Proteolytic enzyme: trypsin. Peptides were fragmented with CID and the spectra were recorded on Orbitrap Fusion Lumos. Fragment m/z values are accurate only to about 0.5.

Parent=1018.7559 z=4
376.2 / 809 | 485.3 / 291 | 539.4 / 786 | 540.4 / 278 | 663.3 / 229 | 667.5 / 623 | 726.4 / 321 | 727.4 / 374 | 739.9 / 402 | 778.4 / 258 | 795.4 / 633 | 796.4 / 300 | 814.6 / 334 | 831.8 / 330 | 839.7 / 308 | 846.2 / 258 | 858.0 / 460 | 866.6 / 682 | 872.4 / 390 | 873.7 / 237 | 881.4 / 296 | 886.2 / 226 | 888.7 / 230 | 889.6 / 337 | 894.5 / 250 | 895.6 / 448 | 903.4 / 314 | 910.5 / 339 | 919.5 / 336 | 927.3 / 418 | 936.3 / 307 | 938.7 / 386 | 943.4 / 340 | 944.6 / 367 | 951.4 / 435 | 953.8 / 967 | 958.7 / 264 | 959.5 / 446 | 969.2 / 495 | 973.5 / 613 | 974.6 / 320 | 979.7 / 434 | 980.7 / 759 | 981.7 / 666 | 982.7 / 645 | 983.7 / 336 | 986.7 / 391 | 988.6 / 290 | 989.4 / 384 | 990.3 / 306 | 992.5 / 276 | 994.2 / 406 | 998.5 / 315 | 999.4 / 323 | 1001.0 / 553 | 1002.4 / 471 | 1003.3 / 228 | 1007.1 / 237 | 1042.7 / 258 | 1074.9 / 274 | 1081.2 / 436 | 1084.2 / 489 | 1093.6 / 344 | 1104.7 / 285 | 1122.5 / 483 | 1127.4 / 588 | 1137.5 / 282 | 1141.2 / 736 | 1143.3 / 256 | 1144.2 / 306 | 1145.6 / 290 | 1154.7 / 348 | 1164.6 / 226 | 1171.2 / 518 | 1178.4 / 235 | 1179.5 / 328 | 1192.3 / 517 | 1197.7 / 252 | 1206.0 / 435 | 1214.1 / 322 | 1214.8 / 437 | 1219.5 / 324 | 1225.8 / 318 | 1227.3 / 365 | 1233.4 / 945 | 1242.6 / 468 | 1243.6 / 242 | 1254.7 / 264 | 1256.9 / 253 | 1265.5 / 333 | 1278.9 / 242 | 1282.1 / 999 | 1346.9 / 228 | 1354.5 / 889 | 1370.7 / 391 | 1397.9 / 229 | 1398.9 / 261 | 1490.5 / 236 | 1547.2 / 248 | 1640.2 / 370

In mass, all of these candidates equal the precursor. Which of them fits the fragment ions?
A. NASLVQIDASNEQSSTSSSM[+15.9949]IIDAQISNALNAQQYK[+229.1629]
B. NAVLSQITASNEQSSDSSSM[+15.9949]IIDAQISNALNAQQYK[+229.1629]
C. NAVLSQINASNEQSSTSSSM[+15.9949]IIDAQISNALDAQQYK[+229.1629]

(A)

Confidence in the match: secure, 99%
Interpreted peaks:
* 953.8 = b19++ or y15++
* 376.2 = y1
* 539.4 = y2
* 980.7 = y6
* 866.6 = y5
* 795.4 = y4
* 667.5 = y3
* 1127.4 = y18++
* 1084.2 = b21++
* 1242.6 = b12
* 1370.7 = b13
* 1093.6 = y7
* 910.5 = b18++
* 1214.1 = y20++
* 726.4 = b7
* 796.4 = y4 iso1
* 485.3 = b5
* 540.4 = y2 iso1
* 778.4 = y4-NH3
* 894.5 = b9-H2O
* 1547.2 = b30++
* 1278.9 = y9
* 1243.6 = b12 iso1
* 1490.5 = b29++
* 1397.9 = b27++
* 1164.6 = y8